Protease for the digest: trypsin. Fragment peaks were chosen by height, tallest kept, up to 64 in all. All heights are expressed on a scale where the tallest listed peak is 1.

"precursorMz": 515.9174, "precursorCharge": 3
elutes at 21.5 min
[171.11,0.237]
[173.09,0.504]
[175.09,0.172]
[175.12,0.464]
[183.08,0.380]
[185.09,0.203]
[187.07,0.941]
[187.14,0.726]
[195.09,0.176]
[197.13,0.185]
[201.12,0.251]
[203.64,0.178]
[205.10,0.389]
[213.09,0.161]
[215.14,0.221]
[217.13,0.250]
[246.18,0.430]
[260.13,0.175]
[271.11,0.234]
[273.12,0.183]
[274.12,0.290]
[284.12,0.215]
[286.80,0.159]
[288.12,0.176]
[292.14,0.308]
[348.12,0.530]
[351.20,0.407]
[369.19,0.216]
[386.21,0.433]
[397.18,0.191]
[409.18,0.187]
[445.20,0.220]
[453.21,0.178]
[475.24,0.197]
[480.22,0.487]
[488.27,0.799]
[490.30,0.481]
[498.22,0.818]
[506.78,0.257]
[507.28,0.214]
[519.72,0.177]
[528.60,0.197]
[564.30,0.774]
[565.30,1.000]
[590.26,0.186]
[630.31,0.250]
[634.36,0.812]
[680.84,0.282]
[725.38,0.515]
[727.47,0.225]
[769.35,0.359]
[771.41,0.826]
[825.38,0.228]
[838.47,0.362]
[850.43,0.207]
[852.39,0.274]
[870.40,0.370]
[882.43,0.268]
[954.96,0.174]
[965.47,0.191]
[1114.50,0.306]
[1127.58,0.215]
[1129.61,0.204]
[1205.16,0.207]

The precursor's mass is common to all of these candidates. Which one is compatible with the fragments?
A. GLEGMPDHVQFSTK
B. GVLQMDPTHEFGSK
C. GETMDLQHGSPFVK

Best fit: C
Matched b and y ions stand at 1 for A, 0 for B and 11 for C.

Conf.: very strong, 99%
Interpreted peaks:
187.07	b2
197.13	y3++
246.18	y2
260.13	a3
288.12	b3
348.12	int(TMD)
386.21	y7++
490.30	y4
506.78	y9++
519.72	b10-H2O++
564.30	y10++
634.36	y6
771.41	y7
1127.58	y10